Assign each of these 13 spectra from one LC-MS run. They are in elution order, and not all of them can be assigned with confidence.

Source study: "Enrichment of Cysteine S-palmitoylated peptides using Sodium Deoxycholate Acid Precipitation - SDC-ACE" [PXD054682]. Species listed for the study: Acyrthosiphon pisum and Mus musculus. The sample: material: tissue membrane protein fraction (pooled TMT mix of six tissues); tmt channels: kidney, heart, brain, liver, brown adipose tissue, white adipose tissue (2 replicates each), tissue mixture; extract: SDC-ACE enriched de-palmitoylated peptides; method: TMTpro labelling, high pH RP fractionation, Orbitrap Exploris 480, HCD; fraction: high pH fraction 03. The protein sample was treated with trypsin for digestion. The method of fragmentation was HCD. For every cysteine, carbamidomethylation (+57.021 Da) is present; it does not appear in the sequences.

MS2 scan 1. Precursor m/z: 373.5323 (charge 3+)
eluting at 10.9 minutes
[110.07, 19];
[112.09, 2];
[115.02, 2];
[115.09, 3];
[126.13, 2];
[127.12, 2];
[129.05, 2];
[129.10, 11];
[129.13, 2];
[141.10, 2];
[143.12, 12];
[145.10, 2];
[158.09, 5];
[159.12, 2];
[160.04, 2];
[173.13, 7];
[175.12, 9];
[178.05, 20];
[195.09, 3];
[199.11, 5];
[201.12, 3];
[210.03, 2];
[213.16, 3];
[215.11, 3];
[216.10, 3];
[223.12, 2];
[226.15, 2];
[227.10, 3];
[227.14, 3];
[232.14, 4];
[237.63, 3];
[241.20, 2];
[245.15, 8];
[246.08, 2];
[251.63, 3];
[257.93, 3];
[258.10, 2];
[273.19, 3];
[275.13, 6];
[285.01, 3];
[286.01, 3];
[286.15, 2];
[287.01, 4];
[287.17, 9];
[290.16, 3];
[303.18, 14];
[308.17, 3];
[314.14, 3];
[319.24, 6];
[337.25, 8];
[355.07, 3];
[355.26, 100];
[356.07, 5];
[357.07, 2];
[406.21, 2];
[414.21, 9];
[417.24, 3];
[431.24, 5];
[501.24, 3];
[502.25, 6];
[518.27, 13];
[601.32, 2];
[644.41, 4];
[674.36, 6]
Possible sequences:
1. LLGGCGVASAGR isolated at M+1 (prob. 50%)
Labelled peaks: y3 at 303.18; y1 at 175.12; y1-NH3 at 158.09; y2 at 232.14; y2-NH3 at 215.11; b5 at 501.24; imm. R-NH3 at 112.09; y3-NH3 at 286.15

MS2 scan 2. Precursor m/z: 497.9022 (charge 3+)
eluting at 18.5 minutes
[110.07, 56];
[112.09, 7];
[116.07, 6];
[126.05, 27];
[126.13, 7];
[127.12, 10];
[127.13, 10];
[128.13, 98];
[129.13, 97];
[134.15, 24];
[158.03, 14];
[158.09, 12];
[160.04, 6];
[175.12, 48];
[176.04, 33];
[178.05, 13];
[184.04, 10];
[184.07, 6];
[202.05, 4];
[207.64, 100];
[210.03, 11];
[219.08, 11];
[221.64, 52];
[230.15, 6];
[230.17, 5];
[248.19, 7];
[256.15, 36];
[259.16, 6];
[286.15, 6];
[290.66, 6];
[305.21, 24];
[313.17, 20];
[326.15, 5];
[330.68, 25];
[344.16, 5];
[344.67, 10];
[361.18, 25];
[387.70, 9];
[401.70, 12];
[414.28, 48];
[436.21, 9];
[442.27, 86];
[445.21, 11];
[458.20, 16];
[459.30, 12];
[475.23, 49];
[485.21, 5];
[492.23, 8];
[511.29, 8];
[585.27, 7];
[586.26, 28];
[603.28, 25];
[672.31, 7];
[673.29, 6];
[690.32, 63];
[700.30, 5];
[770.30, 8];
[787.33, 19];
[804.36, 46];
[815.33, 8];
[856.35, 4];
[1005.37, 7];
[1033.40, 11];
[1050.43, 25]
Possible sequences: no peptide assigned

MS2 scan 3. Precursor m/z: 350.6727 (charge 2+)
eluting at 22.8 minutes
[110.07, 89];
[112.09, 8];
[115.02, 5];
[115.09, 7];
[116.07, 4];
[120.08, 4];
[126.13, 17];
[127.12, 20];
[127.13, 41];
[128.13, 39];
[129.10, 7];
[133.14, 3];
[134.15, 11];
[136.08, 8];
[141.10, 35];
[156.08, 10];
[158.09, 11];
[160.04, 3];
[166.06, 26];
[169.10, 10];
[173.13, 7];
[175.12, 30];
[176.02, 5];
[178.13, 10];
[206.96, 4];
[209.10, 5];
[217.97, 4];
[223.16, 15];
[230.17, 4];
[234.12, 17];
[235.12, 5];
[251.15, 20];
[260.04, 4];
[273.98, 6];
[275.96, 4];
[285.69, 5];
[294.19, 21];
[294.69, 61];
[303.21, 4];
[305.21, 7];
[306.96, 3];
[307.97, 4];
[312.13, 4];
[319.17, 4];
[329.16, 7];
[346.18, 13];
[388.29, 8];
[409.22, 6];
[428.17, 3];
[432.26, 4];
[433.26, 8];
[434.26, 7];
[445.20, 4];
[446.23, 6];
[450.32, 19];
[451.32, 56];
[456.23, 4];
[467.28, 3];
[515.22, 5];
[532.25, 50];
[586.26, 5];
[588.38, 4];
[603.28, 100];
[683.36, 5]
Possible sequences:
1. PAGENGR (prob. 90%)
Taxon: Mus musculus
Labelled peaks: y6 at 603.28; y5 at 532.25; a2 at 141.10; y1 at 175.12; y3 at 346.18; y1-NH3 at 158.09; b2 at 169.10; imm. R-NH3 at 112.09; y3-NH3 at 329.16; y6-NH3 at 586.26; y5-NH3 at 515.22

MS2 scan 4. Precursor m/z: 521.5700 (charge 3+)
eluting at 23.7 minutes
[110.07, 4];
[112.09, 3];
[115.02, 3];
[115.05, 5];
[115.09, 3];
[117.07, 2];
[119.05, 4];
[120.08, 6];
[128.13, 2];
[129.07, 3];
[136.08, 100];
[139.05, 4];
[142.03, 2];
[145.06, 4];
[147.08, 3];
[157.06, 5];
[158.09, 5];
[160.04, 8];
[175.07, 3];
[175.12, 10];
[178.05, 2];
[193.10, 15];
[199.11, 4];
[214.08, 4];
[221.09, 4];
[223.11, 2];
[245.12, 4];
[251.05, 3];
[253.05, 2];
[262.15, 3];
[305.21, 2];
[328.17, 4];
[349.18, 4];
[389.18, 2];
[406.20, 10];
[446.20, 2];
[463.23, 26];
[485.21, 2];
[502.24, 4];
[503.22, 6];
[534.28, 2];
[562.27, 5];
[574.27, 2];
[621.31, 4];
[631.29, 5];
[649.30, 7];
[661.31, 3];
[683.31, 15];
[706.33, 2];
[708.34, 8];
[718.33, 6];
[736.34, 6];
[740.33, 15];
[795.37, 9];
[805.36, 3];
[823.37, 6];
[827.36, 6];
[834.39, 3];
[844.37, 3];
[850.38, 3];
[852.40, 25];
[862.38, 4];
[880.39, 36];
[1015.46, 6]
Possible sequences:
1. GGGRFSSSSGYGGGSSR (prob. 99%)
Taxon: Homo sapiens
Labelled peaks: imm. Y at 136.08; b10 at 880.39; y5 at 463.23; a10 at 852.40; y7 at 683.31; y8 at 740.33; int GY-CO at 193.10; y4 at 406.20; y1 at 175.12; a9 at 795.37; a8 at 708.34; b7 at 649.30; b8-H2O at 718.33; y9 at 827.36; y6-NH3 at 503.22; imm. F at 120.08; b8 at 736.34; b9 at 823.37; y1-NH3 at 158.09; int SS-H2O at 157.06; b7-H2O at 631.29; b6 at 562.27; b2 at 115.05; b10-H2O at 862.38; a7 at 621.31; y2-NH3 at 245.12; y6-H2O at 502.24; b4 at 328.17; int GY at 221.09; y3 at 349.18; int SG at 145.06; int SS-CO at 147.08; imm. R-NH3 at 112.09; y2 at 262.15; b9-H2O at 805.36; int SS at 175.07; y5-NH3 at 446.20; y4-NH3 at 389.18; y5-H2O++ at 223.11; int SG-CO at 117.07; a6 at 534.28

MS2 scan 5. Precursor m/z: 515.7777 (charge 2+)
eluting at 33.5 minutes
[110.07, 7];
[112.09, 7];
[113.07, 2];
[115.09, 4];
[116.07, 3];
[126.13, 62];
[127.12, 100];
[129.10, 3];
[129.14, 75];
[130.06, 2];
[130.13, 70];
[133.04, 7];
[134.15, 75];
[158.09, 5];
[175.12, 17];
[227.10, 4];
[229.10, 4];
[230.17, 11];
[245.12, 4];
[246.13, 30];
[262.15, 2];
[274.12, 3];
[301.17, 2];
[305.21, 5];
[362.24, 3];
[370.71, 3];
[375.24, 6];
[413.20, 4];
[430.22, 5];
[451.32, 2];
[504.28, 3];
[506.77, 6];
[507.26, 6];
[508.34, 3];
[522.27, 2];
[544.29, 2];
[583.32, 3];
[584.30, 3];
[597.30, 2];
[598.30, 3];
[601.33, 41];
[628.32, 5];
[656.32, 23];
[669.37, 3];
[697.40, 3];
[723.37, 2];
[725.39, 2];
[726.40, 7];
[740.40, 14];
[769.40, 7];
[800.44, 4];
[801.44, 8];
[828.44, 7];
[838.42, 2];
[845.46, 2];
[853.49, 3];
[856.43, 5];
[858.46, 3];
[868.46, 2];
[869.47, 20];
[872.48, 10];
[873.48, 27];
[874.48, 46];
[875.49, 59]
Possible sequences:
1. CIRPEISR (prob. 95%)
Labelled peaks: y5 at 601.33; a2 at 246.13; b5 at 656.32; y1 at 175.12; y6-NH3 at 740.40; a1 at 133.04; a7 at 828.44; b6 at 769.40; imm. R-NH3 at 112.09; y3 at 375.24; parent-H2O++ at 506.77; parent-NH3++ at 507.26; b3 at 430.22; b7 at 856.43; a5 at 628.32; y1-NH3 at 158.09; y2-NH3 at 245.12; b3-NH3 at 413.20; y5-NH3 at 584.30; b2 at 274.12; y7-NH3 at 853.49; y4 at 504.28; y5-H2O at 583.32; y6-NH3++ at 370.71; y5++ at 301.17; y2 at 262.15; b7-H2O at 838.42

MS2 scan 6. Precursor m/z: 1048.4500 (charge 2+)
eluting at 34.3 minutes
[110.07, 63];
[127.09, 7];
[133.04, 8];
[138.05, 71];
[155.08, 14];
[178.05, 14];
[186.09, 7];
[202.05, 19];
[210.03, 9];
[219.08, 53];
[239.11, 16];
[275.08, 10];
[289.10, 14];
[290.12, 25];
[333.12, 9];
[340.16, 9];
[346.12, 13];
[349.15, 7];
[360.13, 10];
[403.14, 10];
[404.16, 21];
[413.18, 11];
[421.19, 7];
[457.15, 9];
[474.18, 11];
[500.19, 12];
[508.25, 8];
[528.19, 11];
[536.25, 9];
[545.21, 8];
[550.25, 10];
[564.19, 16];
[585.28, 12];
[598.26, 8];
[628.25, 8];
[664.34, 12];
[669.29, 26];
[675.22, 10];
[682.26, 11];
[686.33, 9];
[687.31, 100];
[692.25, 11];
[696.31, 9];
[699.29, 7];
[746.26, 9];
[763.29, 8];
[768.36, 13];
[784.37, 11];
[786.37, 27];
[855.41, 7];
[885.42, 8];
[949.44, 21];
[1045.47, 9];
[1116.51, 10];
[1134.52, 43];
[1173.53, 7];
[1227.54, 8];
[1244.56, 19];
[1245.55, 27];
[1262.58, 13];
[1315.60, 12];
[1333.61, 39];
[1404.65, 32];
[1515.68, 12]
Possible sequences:
1. AM[Oxidation]ANCQAAQGQYVHTGSSGAA (prob. 99%)
Taxon: Mus musculus
Labelled peaks: y8 at 687.31; imm. H at 110.07; b2 at 219.08; y12 at 1134.52; y14 at 1333.61; y15 at 1404.65; y9 at 786.37; y13-NH3 at 1245.55; y8-H2O at 669.29; b3 at 290.12; b4 at 404.16; y10 at 949.44; y13-H2O at 1244.56; b5 at 564.19; int HT at 239.11; int CQ at 289.10; b2-CH4SO at 155.08; int ANC at 346.12; y13 at 1262.58; y9-H2O at 768.36; b5-CH4SO at 500.19; y14-H2O at 1315.60; y16-NH3 at 1515.68; int ANCQ at 474.18; b6 at 692.25; int NCQ at 403.14; b6-NH3 at 675.22; y12-H2O at 1116.51; int NC at 275.08; int CQA at 360.13; y7 at 550.25; b7-NH3 at 746.26; int M[Oxidation]AN at 333.12; b4-CH4SO at 340.16; b6-CH4SO at 628.25; imm. C(cam) at 133.04; b7 at 763.29; b7-CH4SO at 699.29; int GQY at 349.15; int AN at 186.09

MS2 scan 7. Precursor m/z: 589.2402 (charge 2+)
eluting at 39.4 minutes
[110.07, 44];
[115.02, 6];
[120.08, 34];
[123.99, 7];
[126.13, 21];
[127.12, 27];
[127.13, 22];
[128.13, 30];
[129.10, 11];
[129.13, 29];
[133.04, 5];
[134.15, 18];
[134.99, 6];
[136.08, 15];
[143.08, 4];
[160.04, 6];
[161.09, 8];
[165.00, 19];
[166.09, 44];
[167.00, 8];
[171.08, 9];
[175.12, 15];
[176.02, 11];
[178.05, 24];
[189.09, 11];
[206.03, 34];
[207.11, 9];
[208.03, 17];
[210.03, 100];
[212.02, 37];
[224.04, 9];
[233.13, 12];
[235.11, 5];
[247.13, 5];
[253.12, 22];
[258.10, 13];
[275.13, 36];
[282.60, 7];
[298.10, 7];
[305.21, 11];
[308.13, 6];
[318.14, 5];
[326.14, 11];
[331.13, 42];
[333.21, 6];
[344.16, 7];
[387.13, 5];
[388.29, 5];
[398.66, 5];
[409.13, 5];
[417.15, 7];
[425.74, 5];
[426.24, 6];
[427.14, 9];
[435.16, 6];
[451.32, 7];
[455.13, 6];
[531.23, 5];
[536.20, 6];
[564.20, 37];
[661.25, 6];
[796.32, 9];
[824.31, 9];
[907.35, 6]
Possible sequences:
1. HHCEPYTSF (prob. 99%)
Taxon: Mus musculus
Labelled peaks: y1 at 166.09; imm. H at 110.07; b5++ at 331.13; b4 at 564.20; b2 at 275.13; imm. F at 120.08; y2 at 253.12; imm. Y at 136.08; int HCE at 427.14; b6 at 824.31; a6 at 796.32; b4++ at 282.60; b3-H2O at 417.15; b3 at 435.16; b5 at 661.25; a4 at 536.20; b7-H2O at 907.35; int HCE-H2O at 409.13; int CEP at 387.13; a2 at 247.13; y2-H2O at 235.11; imm. C(cam) at 133.04

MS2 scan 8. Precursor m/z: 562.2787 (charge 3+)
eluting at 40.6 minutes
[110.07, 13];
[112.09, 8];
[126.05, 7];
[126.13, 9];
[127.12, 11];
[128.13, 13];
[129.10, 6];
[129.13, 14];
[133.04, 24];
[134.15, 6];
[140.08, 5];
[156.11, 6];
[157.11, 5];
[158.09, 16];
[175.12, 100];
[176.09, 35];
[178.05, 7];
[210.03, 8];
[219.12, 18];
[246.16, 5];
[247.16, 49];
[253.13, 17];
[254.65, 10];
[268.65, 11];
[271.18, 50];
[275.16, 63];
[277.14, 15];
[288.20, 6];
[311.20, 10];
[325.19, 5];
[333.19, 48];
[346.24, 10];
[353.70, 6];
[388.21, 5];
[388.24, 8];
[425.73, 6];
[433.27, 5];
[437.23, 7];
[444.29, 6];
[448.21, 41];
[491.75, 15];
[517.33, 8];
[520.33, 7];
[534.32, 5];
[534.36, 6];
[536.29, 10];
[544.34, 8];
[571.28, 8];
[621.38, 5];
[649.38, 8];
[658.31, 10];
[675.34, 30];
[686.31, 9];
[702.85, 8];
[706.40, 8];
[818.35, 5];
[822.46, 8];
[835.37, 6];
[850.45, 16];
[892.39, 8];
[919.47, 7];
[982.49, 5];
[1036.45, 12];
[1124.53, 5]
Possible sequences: unidentified

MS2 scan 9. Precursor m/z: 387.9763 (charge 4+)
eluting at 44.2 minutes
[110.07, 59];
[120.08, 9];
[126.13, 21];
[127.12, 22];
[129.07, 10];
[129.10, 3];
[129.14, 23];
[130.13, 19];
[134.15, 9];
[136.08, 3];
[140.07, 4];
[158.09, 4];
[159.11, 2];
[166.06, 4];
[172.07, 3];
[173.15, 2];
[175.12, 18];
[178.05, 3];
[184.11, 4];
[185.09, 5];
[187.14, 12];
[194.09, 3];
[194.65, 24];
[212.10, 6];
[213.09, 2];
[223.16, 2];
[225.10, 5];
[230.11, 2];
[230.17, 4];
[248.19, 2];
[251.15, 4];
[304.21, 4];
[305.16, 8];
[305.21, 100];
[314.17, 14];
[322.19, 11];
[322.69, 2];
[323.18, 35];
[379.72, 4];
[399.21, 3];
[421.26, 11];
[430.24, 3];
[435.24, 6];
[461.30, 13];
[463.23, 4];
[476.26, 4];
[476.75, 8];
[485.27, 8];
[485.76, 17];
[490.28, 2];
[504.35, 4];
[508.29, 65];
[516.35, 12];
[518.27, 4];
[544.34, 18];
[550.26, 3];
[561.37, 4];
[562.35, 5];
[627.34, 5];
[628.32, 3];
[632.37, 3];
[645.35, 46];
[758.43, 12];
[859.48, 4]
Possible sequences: unidentified

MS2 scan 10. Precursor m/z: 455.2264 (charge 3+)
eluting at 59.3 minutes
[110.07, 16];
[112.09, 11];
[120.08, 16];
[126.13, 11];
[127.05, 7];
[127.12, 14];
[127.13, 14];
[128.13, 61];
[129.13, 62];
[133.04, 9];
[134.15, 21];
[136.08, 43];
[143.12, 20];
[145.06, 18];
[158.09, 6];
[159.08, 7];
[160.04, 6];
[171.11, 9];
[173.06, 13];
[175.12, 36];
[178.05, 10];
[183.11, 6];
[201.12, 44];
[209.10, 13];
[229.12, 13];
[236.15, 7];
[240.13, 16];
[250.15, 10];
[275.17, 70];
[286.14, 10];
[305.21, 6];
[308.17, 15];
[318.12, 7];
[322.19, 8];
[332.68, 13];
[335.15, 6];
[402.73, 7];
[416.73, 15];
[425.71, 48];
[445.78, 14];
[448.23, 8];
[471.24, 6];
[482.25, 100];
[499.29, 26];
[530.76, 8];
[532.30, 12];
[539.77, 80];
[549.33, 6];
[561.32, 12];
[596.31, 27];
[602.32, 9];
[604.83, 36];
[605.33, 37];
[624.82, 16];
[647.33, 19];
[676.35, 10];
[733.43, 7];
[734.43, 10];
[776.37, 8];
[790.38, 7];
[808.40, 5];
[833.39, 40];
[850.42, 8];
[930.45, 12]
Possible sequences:
1. N[Deamidated]GLDLGEDARFR (prob. 99%)
Taxon: Mus musculus
Labelled peaks: y8++ at 482.25; y9++ at 539.77; y4++ at 275.17; y7++ at 425.71; int LD-CO at 201.12; y7-NH3 at 833.39; y1 at 175.12; y10++ at 596.31; int GL-CO at 143.12; y5-NH3 at 647.33; a2 at 145.06; imm. F at 120.08; y11++ at 624.82; int LD at 229.12; b2 at 173.06; y5++ at 332.68; y4-NH3 at 532.30; imm. R-NH3 at 112.09; b3 at 286.14; int GL at 171.11; y2 at 322.19; y7 at 850.42; y9-H2O++ at 530.76; y6-NH3 at 776.37; y1-NH3 at 158.09; y4 at 549.33

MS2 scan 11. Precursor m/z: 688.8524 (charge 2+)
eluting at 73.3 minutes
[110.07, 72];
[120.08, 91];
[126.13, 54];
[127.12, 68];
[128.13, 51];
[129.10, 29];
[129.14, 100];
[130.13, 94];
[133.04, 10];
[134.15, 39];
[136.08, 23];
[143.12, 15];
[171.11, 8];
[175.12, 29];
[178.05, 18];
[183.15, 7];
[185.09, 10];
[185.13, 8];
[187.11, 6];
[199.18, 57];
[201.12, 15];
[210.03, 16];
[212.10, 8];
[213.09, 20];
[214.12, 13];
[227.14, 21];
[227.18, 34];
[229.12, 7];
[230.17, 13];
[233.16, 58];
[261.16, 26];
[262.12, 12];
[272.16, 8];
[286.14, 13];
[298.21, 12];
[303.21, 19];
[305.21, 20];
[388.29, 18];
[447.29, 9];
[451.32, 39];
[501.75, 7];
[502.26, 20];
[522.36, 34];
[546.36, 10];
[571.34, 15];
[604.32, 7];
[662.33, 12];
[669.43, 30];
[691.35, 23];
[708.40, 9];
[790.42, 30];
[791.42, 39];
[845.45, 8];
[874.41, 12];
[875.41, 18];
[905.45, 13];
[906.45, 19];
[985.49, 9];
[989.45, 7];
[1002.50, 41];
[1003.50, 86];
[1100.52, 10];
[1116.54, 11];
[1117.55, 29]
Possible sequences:
1. LFNPDVSWDRK (prob. 98%)
Taxon: Mus musculus
Labelled peaks: imm. F at 120.08; a2 at 233.16; y8 at 1002.50; y6 at 790.42; y1-H2O at 129.10; b2 at 261.16; y5 at 691.35; y2 at 303.21; y7 at 905.45; y9 at 1116.54; y8++ at 501.75; y4 at 604.32

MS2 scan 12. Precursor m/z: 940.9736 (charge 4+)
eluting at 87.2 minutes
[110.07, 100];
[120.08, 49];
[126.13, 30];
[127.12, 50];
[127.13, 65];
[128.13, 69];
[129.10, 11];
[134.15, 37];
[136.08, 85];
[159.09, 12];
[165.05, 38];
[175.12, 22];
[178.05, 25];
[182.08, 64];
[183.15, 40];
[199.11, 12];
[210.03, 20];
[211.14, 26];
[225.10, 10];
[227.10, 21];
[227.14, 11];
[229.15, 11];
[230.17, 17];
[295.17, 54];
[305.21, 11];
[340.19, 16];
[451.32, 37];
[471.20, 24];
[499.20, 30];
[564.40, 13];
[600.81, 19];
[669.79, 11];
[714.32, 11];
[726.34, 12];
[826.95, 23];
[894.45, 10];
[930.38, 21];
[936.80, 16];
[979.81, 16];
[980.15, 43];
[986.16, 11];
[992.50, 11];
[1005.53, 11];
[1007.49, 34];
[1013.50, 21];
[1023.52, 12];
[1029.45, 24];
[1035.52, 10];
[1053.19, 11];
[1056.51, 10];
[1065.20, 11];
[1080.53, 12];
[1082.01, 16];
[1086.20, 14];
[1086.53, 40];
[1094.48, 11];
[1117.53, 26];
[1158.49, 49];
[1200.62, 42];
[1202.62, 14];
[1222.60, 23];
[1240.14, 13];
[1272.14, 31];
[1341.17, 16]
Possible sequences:
1. VM[Oxidation]DHPGNYVEPTIVTGLAHDAPIVHQETFAPILY (prob. 85%)
2. VMDHP[Oxidation]GNYVEPTIVTGLAHDAPIVHQETFAPILY (prob. 5%)
The doubt is over which residue is modified.
Taxon: Mus musculus
Labelled peaks for the leading candidate: imm. H at 110.07; imm. Y at 136.08; y1 at 182.08; y2 at 295.17; b10 at 1158.49; imm. F at 120.08; b27+++ M+1 at 980.15; b30+++ M+1 at 1086.53; int PI-CO at 183.15; b24++ at 1272.14; b4 at 499.20; b21++ at 1117.53; int PI at 211.14; b9 at 1029.45; a4 at 471.20; b23++ at 1222.60; b8 at 930.38; int EP at 227.10; b28+++ at 1013.50; b27+++ at 979.81; b20++ at 1082.01; b26+++ at 936.80; b30+++ at 1086.20; b13-H2O++ at 726.34; int PT at 199.11; b12-H2O++ at 669.79

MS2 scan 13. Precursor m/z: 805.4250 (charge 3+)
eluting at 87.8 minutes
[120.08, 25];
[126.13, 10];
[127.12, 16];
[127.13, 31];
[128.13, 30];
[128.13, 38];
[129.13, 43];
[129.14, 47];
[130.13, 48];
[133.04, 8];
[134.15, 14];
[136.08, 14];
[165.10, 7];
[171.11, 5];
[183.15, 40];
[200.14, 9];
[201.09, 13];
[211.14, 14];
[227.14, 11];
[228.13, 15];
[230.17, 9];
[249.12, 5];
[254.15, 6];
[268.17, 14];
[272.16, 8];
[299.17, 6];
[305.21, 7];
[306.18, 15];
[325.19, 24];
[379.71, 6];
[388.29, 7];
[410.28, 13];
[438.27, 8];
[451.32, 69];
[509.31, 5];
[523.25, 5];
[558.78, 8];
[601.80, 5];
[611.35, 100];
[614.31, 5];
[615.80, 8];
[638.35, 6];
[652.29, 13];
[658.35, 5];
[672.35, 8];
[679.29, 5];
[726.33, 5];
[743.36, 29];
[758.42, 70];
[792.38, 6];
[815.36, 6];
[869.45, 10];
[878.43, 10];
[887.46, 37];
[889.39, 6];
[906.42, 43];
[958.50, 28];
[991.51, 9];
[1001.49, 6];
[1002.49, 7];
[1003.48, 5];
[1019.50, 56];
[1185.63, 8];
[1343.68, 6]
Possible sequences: no peptide assigned